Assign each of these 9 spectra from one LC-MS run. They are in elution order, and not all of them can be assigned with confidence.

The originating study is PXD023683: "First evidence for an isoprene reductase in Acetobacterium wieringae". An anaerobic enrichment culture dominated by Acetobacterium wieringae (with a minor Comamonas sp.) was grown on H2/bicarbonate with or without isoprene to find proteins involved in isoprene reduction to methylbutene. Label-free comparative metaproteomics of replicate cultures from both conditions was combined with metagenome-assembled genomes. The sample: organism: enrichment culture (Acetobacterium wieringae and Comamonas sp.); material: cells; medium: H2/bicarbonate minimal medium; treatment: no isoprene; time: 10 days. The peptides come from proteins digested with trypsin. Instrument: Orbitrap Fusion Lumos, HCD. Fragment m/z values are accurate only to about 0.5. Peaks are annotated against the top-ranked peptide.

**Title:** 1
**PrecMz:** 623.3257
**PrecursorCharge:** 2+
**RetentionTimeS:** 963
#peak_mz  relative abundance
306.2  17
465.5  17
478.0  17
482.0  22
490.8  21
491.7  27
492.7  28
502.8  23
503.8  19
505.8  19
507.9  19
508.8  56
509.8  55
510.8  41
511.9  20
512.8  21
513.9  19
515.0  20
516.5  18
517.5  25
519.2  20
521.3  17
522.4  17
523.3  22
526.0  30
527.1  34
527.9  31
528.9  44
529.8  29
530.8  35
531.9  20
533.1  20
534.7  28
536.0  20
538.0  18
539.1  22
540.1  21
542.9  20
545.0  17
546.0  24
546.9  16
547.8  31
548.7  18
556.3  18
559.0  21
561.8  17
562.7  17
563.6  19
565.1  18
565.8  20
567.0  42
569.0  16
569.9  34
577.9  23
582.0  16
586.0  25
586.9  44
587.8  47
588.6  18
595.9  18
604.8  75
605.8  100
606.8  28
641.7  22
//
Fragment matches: none made
Possible identities: unknown

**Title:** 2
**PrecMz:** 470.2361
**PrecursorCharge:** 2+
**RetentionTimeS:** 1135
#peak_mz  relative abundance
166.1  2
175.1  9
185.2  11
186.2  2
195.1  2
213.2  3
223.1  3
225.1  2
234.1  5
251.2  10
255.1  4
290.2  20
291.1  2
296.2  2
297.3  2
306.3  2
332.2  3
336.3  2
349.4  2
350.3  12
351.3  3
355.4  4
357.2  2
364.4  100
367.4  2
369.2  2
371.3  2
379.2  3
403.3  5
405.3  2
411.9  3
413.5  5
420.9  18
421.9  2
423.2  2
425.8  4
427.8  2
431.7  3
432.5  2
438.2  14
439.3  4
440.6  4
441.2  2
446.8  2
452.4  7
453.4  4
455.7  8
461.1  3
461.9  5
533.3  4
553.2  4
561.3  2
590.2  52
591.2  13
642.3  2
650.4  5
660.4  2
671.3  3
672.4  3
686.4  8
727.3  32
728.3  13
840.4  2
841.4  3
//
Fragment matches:
- 175.1: y1
- 185.2: a2
- 213.2: b2
- 290.2: y2
- 332.2: b3-H2O
- 350.3: b3
- 351.3: b3 M+1
- 364.4: y6 2+
- 379.2: a4
- 405.3: y3
- 420.9: y7 2+
- 533.3: y4
- 590.2: y5
- 591.2: y5 M+1
- 650.4: b6
- 727.3: y6
- 728.3: y6 M+1
- 840.4: y7
Possible identities:
1. VLHGQDDR (very strong)
Chemical formula: C38H62N14O14
Explained intensity: 65%
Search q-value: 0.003

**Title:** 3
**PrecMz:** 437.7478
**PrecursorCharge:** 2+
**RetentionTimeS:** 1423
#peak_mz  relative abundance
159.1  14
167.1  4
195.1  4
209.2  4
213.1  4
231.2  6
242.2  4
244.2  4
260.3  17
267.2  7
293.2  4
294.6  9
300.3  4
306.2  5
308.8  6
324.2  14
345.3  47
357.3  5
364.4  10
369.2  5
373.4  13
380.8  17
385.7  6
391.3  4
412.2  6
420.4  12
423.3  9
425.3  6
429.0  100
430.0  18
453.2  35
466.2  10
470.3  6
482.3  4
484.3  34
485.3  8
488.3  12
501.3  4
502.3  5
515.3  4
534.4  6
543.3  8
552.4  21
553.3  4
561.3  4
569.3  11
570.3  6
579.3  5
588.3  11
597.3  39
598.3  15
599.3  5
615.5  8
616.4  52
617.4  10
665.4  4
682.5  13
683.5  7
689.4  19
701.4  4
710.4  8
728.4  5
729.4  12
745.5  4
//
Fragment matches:
- 231.2: a2
- 260.3: y2
- 369.2: b3-H2O
- 373.4: y3
- 429.0: p-H2O 2+
- 470.3: y4-H2O
- 484.3: b4-H2O
- 488.3: y4
- 502.3: b4
- 597.3: b5-H2O
- 615.5: b5
- 616.4: y5
- 617.4: y5 M+1
- 710.4: b6-H2O
- 745.5: y6
Possible identities:
1. EEKDLLK (strong)
Chemical formula: C38H67N9O14
Explained intensity: 41%
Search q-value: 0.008

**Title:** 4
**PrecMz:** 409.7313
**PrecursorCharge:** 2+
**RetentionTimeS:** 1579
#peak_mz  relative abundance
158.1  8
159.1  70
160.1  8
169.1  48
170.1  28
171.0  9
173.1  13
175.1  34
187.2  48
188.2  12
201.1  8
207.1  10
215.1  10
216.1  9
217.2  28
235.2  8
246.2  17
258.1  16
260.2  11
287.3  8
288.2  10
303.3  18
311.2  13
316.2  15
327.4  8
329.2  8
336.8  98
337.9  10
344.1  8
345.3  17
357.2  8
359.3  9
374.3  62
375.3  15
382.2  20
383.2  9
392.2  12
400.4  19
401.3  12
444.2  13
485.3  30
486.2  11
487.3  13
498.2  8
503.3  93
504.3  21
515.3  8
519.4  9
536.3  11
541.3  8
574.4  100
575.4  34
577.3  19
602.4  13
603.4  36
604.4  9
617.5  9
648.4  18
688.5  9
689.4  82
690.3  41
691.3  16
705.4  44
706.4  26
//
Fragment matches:
- 175.1: y1
- 217.2: a2
- 246.2: y2
- 288.2: a3
- 316.2: b3
- 444.2: b4
- 503.3: y4
- 504.3: y4 M+1
- 574.4: y5
- 575.4: y5 M+1
Possible identities:
1. MIAKEAR (strong)
Chemical formula: C34H63N11O10S
Explained intensity: 25%
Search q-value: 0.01

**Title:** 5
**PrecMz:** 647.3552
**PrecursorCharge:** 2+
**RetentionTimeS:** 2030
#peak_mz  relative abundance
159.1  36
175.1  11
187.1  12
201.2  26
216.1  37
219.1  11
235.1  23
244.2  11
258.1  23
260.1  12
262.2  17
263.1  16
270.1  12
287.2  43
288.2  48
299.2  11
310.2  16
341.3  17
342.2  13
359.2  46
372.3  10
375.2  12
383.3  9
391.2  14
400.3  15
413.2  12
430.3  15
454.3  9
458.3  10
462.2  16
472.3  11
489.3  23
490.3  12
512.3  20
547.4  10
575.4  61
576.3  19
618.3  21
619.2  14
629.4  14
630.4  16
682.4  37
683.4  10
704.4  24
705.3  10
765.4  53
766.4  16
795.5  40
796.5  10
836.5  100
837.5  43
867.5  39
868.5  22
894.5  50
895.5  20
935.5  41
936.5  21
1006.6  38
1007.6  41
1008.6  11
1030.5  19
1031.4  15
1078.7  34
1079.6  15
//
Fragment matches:
- 216.1: b2
- 270.1: b3-NH3
- 287.2: b3
- 310.2: y2
- 372.3: a4
- 383.3: b4-NH3
- 400.3: b4
- 512.3: y4
- 682.4: y6
- 683.4: y6 M+1
- 795.5: y7
- 796.5: y7 M+1
- 894.5: y8
- 895.5: y8 M+1
- 1007.6: y9
- 1008.6: y9 M+1
- 1078.7: y10
- 1079.6: y10 M+1
Possible identities:
1. SQAIVIGISDYK (strong)
Chemical formula: C58H96N14O19
Explained intensity: 29%
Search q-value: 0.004

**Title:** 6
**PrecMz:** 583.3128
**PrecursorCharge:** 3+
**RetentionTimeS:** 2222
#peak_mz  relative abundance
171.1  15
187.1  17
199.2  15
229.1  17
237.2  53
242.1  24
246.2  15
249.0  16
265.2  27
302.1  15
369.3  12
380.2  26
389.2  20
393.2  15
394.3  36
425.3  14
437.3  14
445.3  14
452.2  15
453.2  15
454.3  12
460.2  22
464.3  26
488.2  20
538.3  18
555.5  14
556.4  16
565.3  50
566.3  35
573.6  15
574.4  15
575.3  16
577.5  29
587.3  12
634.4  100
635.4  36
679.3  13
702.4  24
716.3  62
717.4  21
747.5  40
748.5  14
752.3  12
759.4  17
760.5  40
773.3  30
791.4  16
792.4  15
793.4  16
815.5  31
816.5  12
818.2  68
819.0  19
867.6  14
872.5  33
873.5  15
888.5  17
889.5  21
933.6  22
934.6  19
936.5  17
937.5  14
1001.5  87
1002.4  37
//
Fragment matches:
- 246.2: y2
- 393.2: y3
- 464.3: y4
- 587.3: b5
- 634.4: y6
- 635.4: y6 M+1
- 716.3: b6
- 717.4: b6 M+1
- 747.5: y7
- 748.5: y7 M+1
- 760.5: y14 2+
- 815.5: b7
- 816.5: b7 M+1
- 818.2: y15 2+
- 872.5: b8
- 873.5: b8 M+1
- 933.6: y9
- 1001.5: b9
- 1002.4: b9 M+1
Possible identities:
1. IDSRDEVGELGLAFVK (very strong)
Chemical formula: C77H126N20O26
Explained intensity: 43%
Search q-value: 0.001

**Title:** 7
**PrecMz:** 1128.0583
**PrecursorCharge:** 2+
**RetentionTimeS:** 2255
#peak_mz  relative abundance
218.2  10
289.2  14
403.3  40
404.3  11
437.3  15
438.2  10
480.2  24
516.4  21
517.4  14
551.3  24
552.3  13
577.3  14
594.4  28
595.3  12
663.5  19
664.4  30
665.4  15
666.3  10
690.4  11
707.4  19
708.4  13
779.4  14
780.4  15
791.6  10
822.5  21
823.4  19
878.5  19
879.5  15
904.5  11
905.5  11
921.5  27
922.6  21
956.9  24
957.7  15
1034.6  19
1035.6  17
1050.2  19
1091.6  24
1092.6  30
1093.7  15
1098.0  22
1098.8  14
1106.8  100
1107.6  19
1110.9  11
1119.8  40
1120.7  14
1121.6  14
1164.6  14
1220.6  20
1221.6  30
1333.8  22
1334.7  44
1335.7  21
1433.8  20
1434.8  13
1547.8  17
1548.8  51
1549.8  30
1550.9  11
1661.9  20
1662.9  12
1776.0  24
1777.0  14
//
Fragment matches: none made
Possible identities: no peptide assigned

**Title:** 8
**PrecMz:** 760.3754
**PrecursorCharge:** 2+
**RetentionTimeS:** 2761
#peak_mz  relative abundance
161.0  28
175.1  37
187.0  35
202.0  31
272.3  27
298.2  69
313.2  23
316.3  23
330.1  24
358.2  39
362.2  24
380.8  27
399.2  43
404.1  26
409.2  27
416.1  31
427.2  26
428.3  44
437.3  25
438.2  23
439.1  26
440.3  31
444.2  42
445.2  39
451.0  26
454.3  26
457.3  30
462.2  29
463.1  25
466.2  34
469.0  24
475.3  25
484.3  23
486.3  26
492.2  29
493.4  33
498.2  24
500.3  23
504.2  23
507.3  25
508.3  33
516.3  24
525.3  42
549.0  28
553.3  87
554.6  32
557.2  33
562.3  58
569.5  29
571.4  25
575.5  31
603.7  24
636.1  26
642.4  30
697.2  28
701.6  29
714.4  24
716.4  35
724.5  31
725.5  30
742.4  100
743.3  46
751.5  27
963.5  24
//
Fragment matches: none made
Possible identities: none found

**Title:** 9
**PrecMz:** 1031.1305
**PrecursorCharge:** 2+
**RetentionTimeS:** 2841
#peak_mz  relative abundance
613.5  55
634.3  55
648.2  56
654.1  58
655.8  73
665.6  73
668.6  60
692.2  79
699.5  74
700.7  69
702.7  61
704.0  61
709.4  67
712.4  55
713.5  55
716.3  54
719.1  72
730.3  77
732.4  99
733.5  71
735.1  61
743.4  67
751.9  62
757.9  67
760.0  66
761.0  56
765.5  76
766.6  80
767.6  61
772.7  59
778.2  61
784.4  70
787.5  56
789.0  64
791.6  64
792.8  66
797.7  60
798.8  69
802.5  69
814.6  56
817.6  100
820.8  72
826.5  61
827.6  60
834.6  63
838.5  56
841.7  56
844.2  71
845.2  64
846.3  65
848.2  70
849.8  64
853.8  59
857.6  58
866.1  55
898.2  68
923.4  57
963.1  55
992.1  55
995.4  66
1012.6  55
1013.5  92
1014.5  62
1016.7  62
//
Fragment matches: none made
Possible identities: unassigned